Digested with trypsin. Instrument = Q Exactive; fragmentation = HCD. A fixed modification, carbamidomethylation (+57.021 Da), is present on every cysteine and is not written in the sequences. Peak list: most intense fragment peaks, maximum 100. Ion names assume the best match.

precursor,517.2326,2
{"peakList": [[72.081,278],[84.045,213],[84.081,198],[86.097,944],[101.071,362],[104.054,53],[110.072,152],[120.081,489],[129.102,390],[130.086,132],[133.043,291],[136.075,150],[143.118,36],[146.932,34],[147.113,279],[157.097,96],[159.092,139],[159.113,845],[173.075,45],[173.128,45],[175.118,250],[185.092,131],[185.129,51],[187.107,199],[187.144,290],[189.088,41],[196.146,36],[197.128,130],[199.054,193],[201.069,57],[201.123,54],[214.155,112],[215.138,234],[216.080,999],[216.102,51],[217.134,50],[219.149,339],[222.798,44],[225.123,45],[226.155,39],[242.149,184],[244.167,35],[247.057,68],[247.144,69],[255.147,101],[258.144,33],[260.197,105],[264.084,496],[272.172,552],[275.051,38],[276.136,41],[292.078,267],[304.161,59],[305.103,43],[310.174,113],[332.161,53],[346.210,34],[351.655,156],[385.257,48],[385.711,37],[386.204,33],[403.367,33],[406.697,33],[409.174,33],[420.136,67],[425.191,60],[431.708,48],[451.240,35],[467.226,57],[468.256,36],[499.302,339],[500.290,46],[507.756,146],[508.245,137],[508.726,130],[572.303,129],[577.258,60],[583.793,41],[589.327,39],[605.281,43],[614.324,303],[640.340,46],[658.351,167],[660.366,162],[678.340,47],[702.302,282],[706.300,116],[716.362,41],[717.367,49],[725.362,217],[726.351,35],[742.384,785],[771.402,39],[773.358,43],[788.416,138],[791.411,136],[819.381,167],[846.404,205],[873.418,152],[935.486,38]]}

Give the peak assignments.
y1 +R at 175.118, y2 +P at 272.172, y3 +L at 385.257, y4 +N at 499.302, y5 +D at 614.324, y6 +Q at 742.384, y7 +M at 873.418, b2 +CM at 292.078, b3 +Q at 420.136, y2-NH3 at 255.147, y6-NH3 at 725.362, a1 at 133.043, a2 at 264.084, precursor-NH3++ at 508.726, imm(Q-NH3) at 84.045, imm(L/I) at 86.097, imm(Q) at 101.071, imm(M) at 104.054

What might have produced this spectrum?
CMQDNLPR, firm

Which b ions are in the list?
b2 and b3.